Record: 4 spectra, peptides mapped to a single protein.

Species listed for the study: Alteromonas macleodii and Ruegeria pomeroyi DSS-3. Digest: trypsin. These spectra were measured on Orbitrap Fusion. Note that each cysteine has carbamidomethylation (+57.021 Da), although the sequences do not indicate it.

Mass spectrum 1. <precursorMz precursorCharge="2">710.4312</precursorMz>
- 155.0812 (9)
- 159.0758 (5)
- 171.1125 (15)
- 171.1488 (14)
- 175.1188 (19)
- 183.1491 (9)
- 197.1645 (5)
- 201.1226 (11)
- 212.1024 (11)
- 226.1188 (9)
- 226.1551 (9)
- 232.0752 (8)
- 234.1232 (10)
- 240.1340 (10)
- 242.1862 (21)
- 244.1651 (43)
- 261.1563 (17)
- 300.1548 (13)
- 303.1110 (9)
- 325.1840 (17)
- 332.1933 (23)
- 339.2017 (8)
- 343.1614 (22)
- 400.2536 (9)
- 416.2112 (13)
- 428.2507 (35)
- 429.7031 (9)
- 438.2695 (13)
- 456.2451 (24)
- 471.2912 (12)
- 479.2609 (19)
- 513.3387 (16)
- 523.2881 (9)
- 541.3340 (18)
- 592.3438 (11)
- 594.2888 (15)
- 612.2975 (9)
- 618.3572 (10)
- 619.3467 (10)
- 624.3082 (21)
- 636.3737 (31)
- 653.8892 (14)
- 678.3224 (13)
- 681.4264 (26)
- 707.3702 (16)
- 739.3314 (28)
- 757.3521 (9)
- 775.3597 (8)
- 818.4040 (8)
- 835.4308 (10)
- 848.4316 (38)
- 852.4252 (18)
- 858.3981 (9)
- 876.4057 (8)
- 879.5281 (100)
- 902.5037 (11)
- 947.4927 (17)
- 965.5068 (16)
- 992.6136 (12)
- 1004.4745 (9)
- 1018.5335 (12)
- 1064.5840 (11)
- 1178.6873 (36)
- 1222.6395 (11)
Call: LKGEIPTPINLPK
How sure: confident, 99%
Matched peaks: {"226.1551": "y2-H2O", "242.1862": "b2", "244.1651": "y2", "300.1548": "GEI internal", "325.1840": "PIN internal", "400.2536": "a4", "428.2507": "b4", "438.2695": "PINL internal", "471.2912": "y4", "513.3387": "a5", "523.2881": "PTPIN internal", "541.3340": "b5", "636.3737": "PTPINL internal", "653.8892": "y12++", "681.4264": "y6", "879.5281": "y8", "992.6136": "y9", "1178.6873": "y11"}

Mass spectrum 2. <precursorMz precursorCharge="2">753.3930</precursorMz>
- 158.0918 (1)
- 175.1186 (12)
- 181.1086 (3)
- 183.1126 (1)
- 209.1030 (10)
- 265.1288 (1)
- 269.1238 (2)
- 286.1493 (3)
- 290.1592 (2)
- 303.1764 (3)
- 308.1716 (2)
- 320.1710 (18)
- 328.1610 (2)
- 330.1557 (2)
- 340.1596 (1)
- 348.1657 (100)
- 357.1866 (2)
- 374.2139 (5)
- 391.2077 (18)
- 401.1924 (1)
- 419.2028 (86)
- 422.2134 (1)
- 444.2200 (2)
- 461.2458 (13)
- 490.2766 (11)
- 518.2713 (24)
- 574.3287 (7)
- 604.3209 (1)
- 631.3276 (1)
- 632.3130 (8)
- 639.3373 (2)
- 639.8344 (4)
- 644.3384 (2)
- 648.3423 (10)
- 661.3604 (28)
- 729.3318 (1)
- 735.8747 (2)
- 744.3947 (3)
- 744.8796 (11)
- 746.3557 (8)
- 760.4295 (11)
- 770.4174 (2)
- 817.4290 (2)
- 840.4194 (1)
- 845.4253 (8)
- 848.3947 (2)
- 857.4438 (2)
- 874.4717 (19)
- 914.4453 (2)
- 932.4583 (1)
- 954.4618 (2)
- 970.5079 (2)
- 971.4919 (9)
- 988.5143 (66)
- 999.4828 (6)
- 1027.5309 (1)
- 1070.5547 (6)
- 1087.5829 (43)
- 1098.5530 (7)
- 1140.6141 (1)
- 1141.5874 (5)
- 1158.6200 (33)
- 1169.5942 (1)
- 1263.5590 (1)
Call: (-17.03)-QVHAVNNVSLSAQR
How sure: confident, 99%
Matched peaks: {"158.0918": "y1-NH3", "175.1186": "y1", "181.1086": "HA-CO internal", "183.1126": "a2", "209.1030": "HA internal", "286.1493": "y2-NH3", "303.1764": "y2", "308.1716": "VHA internal", "320.1710": "a3", "328.1610": "VNN internal", "330.1557": "b3-H2O", "348.1657": "b3", "357.1866": "y3-NH3", "374.2139": "y3", "391.2077": "a4", "401.1924": "b4-H2O", "419.2028": "b4", "422.2134": "HAVN internal", "444.2200": "y4-NH3", "461.2458": "y4", "490.2766": "a5", "518.2713": "b5", "574.3287": "y5", "604.3209": "a6", "632.3130": "b6", "639.3373": "y12-H2O++", "639.8344": "y12-NH3++", "644.3384": "y6-NH3", "648.3423": "y12++", "661.3604": "y6", "729.3318": "b7-NH3", "744.3947": "parent-H2O++", "744.8796": "parent-NH3++", "746.3557": "b7", "760.4295": "y7", "817.4290": "a8", "845.4253": "b8", "857.4438": "y8-NH3", "874.4717": "y8", "914.4453": "b9-H2O", "932.4583": "b9", "970.5079": "y9-H2O", "971.4919": "y9-NH3", "988.5143": "y9", "1027.5309": "b10-H2O", "1070.5547": "y10-NH3", "1087.5829": "y10", "1140.6141": "y11-H2O", "1141.5874": "y11-NH3", "1158.6200": "y11"}

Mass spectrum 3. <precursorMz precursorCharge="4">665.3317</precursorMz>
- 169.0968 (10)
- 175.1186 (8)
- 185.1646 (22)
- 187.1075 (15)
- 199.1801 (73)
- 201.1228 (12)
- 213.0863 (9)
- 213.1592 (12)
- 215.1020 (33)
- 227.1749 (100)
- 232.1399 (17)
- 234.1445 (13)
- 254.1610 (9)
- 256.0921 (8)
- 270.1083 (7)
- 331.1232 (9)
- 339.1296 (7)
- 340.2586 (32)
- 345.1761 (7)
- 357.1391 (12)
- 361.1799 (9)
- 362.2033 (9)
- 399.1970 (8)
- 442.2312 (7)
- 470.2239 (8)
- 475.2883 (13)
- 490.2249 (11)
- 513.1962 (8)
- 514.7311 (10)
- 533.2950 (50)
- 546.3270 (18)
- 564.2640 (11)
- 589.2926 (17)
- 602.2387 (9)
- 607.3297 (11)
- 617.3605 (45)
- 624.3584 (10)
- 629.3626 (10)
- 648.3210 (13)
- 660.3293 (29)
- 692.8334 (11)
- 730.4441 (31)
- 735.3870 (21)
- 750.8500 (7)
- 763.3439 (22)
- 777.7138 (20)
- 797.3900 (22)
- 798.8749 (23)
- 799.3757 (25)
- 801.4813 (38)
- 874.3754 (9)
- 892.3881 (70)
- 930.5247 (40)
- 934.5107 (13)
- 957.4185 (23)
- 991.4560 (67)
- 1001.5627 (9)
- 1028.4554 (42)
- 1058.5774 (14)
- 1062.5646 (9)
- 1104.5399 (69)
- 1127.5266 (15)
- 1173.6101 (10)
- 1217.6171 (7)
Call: VDLPRPQQQPDGSLVACHAVEEGR
How sure: confident, 99%
Matched peaks: {"175.1186": "y1", "187.1075": "a2", "215.1020": "b2", "232.1399": "y2", "270.1083": "PDG internal", "357.1391": "PDGS internal", "361.1799": "y3", "399.1970": "y7++", "470.2239": "PDGSL internal", "490.2249": "y4", "514.7311": "y9++", "564.2640": "y10++", "589.2926": "y5", "607.3297": "PRPQQ internal", "660.3293": "y6", "692.8334": "y13++", "735.3870": "PRPQQQ internal", "777.7138": "y21+++", "797.3900": "y7", "798.8749": "y15++", "799.3757": "y15++ iso1", "934.5107": "b8", "957.4185": "y8", "1028.4554": "y9", "1062.5646": "b9", "1127.5266": "y10"}

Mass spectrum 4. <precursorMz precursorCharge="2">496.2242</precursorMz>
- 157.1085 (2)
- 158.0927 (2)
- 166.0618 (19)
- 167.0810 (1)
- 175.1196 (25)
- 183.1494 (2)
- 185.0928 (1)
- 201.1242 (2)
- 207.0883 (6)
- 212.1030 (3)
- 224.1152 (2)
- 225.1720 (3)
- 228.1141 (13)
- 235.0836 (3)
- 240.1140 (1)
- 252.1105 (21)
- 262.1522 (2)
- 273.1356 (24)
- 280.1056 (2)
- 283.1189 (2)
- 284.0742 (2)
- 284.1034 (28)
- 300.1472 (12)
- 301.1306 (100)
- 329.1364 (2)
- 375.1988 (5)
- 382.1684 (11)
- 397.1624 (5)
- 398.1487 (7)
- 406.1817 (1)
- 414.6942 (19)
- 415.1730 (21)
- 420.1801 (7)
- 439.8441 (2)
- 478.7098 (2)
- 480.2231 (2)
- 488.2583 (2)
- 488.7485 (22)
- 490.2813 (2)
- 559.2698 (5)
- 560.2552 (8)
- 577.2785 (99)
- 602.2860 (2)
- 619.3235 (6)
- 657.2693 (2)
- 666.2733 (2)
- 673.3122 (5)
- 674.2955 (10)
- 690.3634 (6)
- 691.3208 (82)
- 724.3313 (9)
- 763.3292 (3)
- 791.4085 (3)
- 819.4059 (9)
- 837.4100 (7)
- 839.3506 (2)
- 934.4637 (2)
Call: YHNPSMSR
How sure: confident, 99%
Matched peaks: {"157.1085": "y1-H2O", "158.0927": "y1-NH3", "167.0810": "PS-H2O internal", "175.1196": "y1", "185.0928": "PS internal", "212.1030": "NP internal", "224.1152": "HN-CO internal", "252.1105": "HN internal", "262.1522": "y2", "273.1356": "a2", "283.1189": "b2-H2O", "301.1306": "b2", "397.1624": "b3-H2O", "398.1487": "b3-NH3", "406.1817": "y7-NH3++", "414.6942": "y7++", "415.1730": "b3", "480.2231": "y4", "559.2698": "y5-H2O", "560.2552": "y5-NH3", "577.2785": "y5", "673.3122": "y6-H2O", "674.2955": "y6-NH3", "691.3208": "y6"}

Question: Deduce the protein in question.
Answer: Oligopeptide/dipeptide ABC transporter, ATP-binding protein (SPO3778, Q5LLY7, Ruegeria pomeroyi).

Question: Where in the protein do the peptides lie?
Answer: QVHAVNNVSLSAQR (42-55), YHNPSMSR (136-143), LKGEIPTPINLPK (287-299), VDLPRPQQQPDGSLVACHAVEEGR (316-339).

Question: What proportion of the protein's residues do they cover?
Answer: Coverage 17% (59/342 residues).